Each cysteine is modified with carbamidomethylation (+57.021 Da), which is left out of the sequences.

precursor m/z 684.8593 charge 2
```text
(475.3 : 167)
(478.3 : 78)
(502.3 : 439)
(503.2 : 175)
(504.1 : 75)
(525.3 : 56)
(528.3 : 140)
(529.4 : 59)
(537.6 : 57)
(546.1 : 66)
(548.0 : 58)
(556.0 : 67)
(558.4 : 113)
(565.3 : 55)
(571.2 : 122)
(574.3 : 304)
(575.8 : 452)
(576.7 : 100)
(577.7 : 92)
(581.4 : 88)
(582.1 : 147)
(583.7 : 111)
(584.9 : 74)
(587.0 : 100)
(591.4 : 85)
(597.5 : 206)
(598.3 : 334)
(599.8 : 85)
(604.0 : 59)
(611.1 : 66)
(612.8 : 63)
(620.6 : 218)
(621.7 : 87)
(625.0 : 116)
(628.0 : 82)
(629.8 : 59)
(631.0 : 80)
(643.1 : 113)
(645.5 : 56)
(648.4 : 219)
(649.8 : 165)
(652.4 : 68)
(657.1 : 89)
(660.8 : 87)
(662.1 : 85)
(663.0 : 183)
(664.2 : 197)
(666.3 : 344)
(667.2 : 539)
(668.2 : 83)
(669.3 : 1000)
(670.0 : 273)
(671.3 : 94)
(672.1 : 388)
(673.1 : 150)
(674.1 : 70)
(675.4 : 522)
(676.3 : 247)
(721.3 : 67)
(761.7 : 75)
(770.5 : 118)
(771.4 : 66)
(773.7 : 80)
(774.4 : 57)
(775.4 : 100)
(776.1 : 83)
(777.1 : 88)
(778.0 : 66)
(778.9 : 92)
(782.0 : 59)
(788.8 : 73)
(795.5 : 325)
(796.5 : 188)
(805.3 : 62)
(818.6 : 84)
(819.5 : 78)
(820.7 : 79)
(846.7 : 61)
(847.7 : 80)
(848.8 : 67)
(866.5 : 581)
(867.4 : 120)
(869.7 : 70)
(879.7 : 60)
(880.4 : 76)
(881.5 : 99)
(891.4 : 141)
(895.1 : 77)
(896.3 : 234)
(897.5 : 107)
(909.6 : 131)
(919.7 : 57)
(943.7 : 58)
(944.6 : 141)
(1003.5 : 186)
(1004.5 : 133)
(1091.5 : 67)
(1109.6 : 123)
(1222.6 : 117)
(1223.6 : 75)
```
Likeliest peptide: AFFHAFGLSMIK 99%
PTMs: none; Calculated mass: 1367.7060 Da; Precursor error: -1.4 ppm; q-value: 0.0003; Protein: Peroxidase (KP509_04G091700, A0A8T2UZH0); Location: 314-325; Stretches of unproven order: A1-F2, S9-M10
Interpreted peaks: 866.5 [y8] | 675.4 [precursor-H2O++] | 575.8 [y10++] | 502.3 [y9++] | 795.5 [y7] | 574.3 [b5] | 648.4 [y6] | 796.5 [y7 iso1] | 1003.5 [y9] | 503.2 [b4] | 475.3 [a4] | 1004.5 [y9 iso1] | 1109.6 [b10] | 867.4 [y8 iso1] | 1222.6 [b11] | 591.4 [y5] | 478.3 [y4] | 1223.6 [b11 iso1] | 504.1 [b4 iso1] | 721.3 [b6] | 1091.5 [b10-H2O]

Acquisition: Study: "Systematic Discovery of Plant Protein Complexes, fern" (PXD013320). The sample comes from Ceratopteris richardii. Sample details: run type: fraction series; material: frond extract; extract: native extract, size exclusion chromatography. Proteins were digested with trypsin. Instrument of acquisition: Orbitrap Fusion. Fragment masses are of low resolution, good to about 0.5 m/z.